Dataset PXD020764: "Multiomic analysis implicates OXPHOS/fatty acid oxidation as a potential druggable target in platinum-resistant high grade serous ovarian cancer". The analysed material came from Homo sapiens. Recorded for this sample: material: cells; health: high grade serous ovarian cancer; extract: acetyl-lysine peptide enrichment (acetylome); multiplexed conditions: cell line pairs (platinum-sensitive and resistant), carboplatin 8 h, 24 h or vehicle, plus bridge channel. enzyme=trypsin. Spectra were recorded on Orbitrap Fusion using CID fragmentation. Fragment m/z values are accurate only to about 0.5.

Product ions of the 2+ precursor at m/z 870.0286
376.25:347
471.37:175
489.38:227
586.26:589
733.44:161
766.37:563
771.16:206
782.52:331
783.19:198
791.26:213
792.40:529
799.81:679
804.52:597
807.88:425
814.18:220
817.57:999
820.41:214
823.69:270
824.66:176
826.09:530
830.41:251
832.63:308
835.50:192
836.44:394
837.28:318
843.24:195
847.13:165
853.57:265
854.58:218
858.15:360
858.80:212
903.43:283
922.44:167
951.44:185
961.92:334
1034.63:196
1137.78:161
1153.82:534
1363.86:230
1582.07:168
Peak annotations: 376.25 = y1 +K(tmt), 489.38 = y2 +L, 836.44 = y5 +SFL, 1153.82 = y7 +FK(ac), 471.37 = b2 +(tmt)-LQ, 586.26 = b3 +D, 733.44 = b4 +F, 903.43 = b5 +K(ac), 1137.78 = b7 +SF, 1363.86 = b9 +LL
Matches:
- (tmt)-LQDFK(ac)SFLLK(tmt) (prob. 99%)
Modifications: a TMT 6/10/11-plex tag on the N-terminus, acetylation on K5 and a TMT 6/10/11-plex tag on K10
Chemical formula: C78[13C]8H137N15[15N]2O20
Mass error: -0.5 ppm
Protein's organism: Homo sapiens
Observed mass: 1738.043 Da
Residues the ladder does not order: L1-Q2, S6-F7